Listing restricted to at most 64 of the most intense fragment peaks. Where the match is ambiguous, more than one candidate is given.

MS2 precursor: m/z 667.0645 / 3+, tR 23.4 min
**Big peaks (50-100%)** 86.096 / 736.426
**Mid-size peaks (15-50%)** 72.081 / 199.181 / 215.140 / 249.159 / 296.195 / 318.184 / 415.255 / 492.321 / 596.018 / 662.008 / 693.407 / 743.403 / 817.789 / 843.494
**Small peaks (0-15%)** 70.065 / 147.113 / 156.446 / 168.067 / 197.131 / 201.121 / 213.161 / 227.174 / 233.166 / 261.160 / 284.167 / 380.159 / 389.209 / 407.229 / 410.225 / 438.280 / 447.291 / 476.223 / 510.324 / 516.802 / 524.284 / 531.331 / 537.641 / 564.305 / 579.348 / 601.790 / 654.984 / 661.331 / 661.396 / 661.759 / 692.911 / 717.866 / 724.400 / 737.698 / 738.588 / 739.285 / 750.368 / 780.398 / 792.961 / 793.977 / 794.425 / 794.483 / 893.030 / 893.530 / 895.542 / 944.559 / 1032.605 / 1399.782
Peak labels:
y8 794.483
y9 895.542
y10 1032.605
y10^2 516.802
y14^2 692.911
y15^2 736.426
y16^2 792.961
y17^2 843.494
y18^2 893.030
b2 215.140
b4 415.255
b2-H2O 197.131
b3-H2O 296.195
b5-H2O 510.324
precursor-NH3^3 661.396
int VL 213.161
Imm-P 70.065
Imm-V 72.081
Imm-L/I 86.096
y18^2+i 893.530
Candidate sequences:
1. LTVTISPALAHTGPGPVLVR: 0.90
Mods: none
Elemental formula: C91H155N25O25
Mass error: +4.5 ppm
Bonds covered: 8 of 19
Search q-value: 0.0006
Order not shown by the fragments: L1-T2, P7-A10, G13-R20

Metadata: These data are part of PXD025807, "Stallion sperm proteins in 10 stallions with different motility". The sample analysed here came from Equus caballus. Experimental condition: material: spermatozoa; method: reversed-phase UHPLC, positive ESI, Q-TOF, auto MS/MS, label-free. The proteins had been digested by trypsin. The spectra were recorded with CID fragmentation.